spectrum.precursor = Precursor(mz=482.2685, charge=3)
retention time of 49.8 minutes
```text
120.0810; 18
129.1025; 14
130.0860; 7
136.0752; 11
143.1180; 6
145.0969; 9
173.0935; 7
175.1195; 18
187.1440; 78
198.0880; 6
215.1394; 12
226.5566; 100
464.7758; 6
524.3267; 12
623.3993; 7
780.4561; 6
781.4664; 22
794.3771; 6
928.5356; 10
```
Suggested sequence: TLGTGSFGTVHLVR, 0.90
Modified residues: none
Chemical formula: C64H105N19O19
Calculated mass: 1443.7834 Da
Precursor error: +0.2 ppm
Explained intensity: 51%
Backbone bonds with an ion: 6 of 13
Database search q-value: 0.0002
Protein match: cAMP-dependent protein kinase (FOMPIDRAFT_38682, S8FM88)
Position in protein: 30-43
Annotation:
120.0810: Imm-F
175.1195: y1
187.1440: a2
215.1394: b2
464.7758: y8++
524.3267: y4
623.3993: y5
781.4664: y7
928.5356: y8

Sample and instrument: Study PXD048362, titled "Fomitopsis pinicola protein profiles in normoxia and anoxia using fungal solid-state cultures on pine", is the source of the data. Sample: Fomitopsis pinicola. Enzyme used for proteolysis: trypsin. MS used: Orbitrap Exploris 480.